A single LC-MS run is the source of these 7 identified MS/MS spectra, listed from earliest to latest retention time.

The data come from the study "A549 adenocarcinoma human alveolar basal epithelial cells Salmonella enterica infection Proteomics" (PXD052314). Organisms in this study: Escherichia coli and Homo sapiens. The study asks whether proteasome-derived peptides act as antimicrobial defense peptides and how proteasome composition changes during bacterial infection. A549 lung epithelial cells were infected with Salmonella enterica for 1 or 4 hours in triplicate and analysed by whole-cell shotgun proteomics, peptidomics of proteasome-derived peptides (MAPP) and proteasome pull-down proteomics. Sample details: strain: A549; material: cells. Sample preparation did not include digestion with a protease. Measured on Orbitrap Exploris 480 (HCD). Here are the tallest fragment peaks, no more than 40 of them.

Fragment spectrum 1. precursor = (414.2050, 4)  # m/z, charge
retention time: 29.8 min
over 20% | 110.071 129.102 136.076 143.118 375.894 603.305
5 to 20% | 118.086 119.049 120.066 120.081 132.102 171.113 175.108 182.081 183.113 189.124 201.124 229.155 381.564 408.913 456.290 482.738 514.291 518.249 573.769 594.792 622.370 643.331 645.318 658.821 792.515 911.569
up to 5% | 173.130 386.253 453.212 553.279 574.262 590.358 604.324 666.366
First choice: AVDADKHHSLGGQYGV (90%)
Peak assignments:
136.076,Imm-Y
143.118,a2
110.071,Imm-H
658.821,b13 2+
118.086,y1
171.113,b2
175.108,y2
594.792,b12 2+
518.249,int DKHH
183.113,int SL-H2O
201.124,int SL
173.130,int SL-CO

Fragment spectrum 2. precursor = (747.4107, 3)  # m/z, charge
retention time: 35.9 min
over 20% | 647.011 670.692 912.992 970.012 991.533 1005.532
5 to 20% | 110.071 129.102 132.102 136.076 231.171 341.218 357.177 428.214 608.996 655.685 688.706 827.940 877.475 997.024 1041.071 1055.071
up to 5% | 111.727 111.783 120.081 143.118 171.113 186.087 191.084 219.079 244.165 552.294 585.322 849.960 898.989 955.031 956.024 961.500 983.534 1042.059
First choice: SMIKKPRPTRAEGSDVANAVL (90%)
Peak assignments:
1005.532,b19 2+
970.012,b18 2+
912.992,b17 2+
827.940,b15 2+
1055.071,b20 2+
231.171,y2
877.475,b16 2+
997.024,b19-NH3 2+
132.102,y1
219.079,b2
961.500,b18-NH3 2+
191.084,a2
171.113,int VA
186.087,int AN
955.031,y18 2+
143.118,int VA-CO

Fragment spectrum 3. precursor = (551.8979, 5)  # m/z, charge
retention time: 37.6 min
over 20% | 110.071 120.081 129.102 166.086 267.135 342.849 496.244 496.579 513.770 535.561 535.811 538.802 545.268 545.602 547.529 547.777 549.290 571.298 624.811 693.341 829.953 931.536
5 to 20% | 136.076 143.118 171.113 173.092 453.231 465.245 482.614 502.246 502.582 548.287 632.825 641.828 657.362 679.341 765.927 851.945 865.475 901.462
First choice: DTNDRFLRKITIGQAPTEKGHTRT (90%)
Peak assignments:
513.770,y9 2+
110.071,Imm-H
120.081,Imm-F
549.290,y10 2+
342.849,y9 3+
829.953,b14 2+
571.298,y5
641.828,y12 2+
465.245,y8 2+
632.825,y12-H2O 2+
765.927,b13 2+
865.475,b15 2+

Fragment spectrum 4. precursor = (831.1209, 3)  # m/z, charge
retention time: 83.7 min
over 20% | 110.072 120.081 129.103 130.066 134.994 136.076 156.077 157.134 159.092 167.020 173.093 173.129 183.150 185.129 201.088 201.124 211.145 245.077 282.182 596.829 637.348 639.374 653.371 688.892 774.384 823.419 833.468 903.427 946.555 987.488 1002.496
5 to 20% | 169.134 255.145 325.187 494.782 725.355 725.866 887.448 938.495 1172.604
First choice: LAPLAKVIHDNFGIVEGLM[+15.9949]TTVH (90%)
Peak assignments:
120.081,Imm-F
156.077,y1
1002.496,y9
774.384,y7
110.072,Imm-H
157.134,a2
903.427,y8
185.129,b2
282.182,b3
688.892,b13 2+
1172.604,y11
938.495,y9-CH4SO
255.145,y2

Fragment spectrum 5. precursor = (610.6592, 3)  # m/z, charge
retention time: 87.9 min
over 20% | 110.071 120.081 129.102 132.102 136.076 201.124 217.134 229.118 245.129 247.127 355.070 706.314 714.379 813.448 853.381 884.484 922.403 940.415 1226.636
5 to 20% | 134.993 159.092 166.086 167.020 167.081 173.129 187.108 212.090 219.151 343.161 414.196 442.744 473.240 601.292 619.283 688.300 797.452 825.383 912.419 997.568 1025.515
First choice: NSGKVDIVAINDPFIDL (99%)
Peak assignments:
120.081,Imm-F
247.127,y2
884.484,b9
714.379,b7
132.102,y1
813.448,b8
229.118,y2-H2O
1226.636,b12
473.240,int DPFI
601.292,b6
997.568,b10
343.161,int IND
442.744,b9 2+
414.196,int AIND

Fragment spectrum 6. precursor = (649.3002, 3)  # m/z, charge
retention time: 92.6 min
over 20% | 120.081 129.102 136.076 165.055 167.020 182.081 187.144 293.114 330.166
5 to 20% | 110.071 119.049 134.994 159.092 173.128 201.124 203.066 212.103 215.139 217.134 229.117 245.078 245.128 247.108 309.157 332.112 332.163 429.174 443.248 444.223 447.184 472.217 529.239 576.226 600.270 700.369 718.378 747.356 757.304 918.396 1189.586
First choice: TLDIFAGPPNYPFSDEY (90%)
Peak assignments:
136.076,Imm-Y
182.081,y1
120.081,Imm-F
187.144,a2
330.166,b3
293.114,y2-H2O
215.139,b2
447.184,int PFSD
217.134,int PF-CO
201.124,int LD-CO
757.304,y6
309.157,int PPN
245.128,int PF
472.217,int PPNY
576.226,int PFSDE
229.117,int LD
245.078,int DE
718.378,b7
203.066,int SD
700.369,b7-H2O
443.248,b4
1189.586,b11
212.103,int PN
332.163,int PFS

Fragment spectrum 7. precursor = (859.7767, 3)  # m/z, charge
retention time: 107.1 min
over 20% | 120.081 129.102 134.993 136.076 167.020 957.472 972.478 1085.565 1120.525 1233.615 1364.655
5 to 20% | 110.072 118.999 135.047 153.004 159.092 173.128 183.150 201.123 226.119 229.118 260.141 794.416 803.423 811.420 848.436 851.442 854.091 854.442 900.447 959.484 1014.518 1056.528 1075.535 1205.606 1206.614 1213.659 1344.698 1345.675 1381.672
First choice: DLAGRDLTDYLMKILTERGYSF (90%)
Peak assignments:
1085.565,y9
972.478,y8
136.076,Imm-Y
120.081,Imm-F
957.472,b9
1364.655,b12
1233.615,b11
1120.525,b10
201.123,a2
1213.659,y10
803.423,b14 2+
1344.698,y11
260.141,int MK
794.416,b14-H2O 2+
229.118,b2
851.442,b15-NH3 2+
854.091,p-NH3 3+
1206.614,b21 2+